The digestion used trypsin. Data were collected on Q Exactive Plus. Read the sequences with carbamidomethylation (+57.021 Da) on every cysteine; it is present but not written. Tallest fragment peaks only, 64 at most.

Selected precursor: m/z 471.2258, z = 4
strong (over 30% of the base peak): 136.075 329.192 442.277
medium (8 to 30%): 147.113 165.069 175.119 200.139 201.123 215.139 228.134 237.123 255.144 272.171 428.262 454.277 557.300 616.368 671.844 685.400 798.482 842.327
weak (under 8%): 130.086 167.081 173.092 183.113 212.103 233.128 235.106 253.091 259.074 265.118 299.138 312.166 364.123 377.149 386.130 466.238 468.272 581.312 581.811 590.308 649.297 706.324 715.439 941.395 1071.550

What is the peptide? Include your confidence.
M(+15.99)QTYYEDHLKDLGPR - 99%

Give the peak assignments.
175.12 = y1+ +R, 272.17 = y2+ +P, 329.19 = y3+ +G, 442.28 = y4+ +L, 557.30 = y5+ +D, 685.40 = y6+ +K, 798.48 = y7+ +L, 468.27 = y8++ +H, 590.31 = y10++ +ED, 671.84 = y11++ +Y, 377.15 = b3+ +M(+15.99)QT, 255.14 = y2-NH3+, 312.17 = y3-NH3+, 212.10 = b2-CH4SO+, 259.07 = b2-NH3+, 237.12 = internal TY-CO, 253.09 = internal DH, 265.12 = internal TY, 136.08 = Imm-Y

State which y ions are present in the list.
y1, y2, y3, y4, y5, y6, y7, y8, y10 and y11.

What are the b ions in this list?
b3.

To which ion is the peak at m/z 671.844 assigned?
You are looking at y11++ at m/z 671.844, which corresponds to the last 11 residues (YEDHLKDLGPR), charge 2+.

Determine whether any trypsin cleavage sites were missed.
Count: 1. Location: after K10.